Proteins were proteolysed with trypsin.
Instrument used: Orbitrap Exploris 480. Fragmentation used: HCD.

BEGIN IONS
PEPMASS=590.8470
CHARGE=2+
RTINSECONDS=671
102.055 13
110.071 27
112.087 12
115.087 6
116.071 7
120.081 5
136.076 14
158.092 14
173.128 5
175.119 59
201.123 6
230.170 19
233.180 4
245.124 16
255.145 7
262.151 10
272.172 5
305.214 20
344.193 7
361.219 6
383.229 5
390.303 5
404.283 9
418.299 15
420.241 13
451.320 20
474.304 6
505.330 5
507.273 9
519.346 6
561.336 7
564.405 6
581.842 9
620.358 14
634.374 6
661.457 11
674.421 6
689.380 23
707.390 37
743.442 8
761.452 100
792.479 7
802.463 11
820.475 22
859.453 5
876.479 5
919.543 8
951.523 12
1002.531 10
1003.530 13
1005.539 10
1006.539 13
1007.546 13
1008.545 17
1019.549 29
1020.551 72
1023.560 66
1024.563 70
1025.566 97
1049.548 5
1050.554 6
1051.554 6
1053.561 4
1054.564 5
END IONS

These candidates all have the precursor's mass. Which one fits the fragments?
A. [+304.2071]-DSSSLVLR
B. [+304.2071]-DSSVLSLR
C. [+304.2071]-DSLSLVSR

The answer is C, [+304.2071]-DSLSLVSR.

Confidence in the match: very high
Explained peaks: 761.452 [y7] | 175.119 [y1] | 707.390 [b4] | 689.380 [b4-H2O] | 820.475 [b5] | 305.214 [tag ion] | 245.124 [y2-NH3] | 158.092 [y1-NH3] | 620.358 [b3] | 420.241 [b1] | 112.087 [immonium R-NH3] | 802.463 [b5-H2O] | 262.151 [y2] | 507.273 [b2] | 581.842 [precursor-H2O^2] | 743.442 [y7-H2O] | 919.543 [b6] | 561.336 [y5] | 344.193 [y3-NH3] | 792.479 [a5] | 474.304 [y4] | 361.219 [y3] | 674.421 [y6]